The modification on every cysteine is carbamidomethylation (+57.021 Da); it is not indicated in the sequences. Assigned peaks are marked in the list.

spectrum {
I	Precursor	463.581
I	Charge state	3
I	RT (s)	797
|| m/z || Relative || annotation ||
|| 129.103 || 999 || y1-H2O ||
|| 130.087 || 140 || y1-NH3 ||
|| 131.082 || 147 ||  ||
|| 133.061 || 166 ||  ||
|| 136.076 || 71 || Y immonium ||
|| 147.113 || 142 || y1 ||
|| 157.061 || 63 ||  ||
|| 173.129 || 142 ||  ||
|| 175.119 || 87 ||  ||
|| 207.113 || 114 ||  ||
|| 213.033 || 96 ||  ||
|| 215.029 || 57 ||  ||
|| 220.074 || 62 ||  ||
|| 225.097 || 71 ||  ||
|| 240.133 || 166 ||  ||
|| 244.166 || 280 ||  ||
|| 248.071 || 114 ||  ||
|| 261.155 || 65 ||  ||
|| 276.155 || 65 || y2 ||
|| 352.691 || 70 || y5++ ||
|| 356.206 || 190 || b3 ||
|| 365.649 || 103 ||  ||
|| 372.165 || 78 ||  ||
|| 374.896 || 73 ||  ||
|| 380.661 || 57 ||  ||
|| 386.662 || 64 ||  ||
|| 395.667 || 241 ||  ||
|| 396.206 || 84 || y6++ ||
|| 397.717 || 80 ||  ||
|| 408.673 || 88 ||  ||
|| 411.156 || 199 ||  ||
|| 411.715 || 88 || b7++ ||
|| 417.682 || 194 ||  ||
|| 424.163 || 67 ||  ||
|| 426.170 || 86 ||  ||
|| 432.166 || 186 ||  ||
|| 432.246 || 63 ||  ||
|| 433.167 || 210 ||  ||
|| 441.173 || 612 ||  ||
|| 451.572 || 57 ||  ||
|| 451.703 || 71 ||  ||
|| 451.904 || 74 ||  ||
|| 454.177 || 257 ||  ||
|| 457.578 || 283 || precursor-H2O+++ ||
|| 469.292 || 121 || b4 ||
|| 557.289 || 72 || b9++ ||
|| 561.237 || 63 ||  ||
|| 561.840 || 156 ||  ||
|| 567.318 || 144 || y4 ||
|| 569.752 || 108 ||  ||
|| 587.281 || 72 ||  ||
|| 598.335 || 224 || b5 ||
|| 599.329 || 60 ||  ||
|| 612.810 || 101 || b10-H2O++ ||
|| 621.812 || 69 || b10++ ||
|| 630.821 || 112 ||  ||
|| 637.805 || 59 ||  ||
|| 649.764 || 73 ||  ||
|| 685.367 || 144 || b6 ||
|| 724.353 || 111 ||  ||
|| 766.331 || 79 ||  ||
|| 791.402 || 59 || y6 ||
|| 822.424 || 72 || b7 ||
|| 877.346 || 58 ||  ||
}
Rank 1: RAQLESHYKEK
How sure: 99%
Calculated mass: 1387.7208 Da
Cleavages seen: 7 of 10
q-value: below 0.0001
Source protein: Complement component c3b, tandem duplicate 1 (LOC127354096, A0A8C4GSL5)
Organism: Dicentrarchus labrax
Measured neutral mass: 1387.721 Da

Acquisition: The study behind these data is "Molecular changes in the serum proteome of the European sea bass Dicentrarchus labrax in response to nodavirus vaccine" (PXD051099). Organism: Dicentrarchus labrax. Sample conditions: material: blood serum. Proteolytic enzyme: trypsin. Acquisition was done on Orbitrap Exploris 480.